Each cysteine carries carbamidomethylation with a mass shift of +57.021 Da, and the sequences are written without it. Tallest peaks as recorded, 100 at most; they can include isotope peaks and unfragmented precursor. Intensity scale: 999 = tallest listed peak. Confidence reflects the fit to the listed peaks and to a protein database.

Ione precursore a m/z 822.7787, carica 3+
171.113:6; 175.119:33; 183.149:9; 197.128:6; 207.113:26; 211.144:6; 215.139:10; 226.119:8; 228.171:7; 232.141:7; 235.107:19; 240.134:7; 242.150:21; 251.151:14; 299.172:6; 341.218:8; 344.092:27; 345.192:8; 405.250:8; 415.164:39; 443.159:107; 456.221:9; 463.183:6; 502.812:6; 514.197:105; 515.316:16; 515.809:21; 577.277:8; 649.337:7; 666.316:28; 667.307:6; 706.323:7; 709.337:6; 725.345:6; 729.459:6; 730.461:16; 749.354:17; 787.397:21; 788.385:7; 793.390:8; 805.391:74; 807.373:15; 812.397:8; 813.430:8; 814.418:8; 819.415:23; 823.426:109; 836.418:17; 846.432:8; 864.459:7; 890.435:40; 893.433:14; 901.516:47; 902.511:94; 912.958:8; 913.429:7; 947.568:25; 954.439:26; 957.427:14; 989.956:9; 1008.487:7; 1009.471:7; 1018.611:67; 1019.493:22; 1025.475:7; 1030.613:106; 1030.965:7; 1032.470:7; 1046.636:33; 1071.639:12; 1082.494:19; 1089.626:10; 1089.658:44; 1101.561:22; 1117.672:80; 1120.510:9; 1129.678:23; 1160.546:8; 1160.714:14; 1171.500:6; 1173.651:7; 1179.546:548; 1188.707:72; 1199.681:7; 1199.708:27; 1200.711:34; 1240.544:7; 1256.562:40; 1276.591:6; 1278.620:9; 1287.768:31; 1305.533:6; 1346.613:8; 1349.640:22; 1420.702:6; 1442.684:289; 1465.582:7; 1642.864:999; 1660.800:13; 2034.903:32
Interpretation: HIKPTTIVGVAAVPGAFTEEICR
Estimated probability: 0.90
Molecular formula: C110H180N30O32S; Calculated mass: 2465.3101 Da; Share of listed intensity explained: 27%; Bonds covered: 13 of 22; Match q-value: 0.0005; Precursor neutral mass: 2465.314 Da; Residues whose order the peaks leave open: H1-I2, K3-G9, E20-C22
Identified fragments: 175.119 y1, 577.277 y4, 706.323 y5, 807.373 y6, 954.439 y7, 1025.475 y8, 1082.494 y9, 1179.546 y10, 1278.620 y11, 1349.640 y12, 1420.702 y13, 251.151 b2, 947.568 b9, 1046.636 b10, 1117.672 b11, 1188.707 b12, 1287.768 b13, 666.316 y12-H2O^2+, 515.316 b10-NH3^2+, 1160.714 a12, 226.119 internal PGA, 242.150 internal VAA, 299.172 internal GVAA, 341.218 internal VAAV

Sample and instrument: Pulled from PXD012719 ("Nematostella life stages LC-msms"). Species sampled: Nematostella vectensis. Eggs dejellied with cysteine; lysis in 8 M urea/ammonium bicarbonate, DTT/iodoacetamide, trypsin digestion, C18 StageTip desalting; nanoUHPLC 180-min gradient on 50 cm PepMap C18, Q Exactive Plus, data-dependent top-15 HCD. The protease used was trypsin. Fragment m/z values are singly charged equivalents where a charge could be assigned, and as recorded otherwise.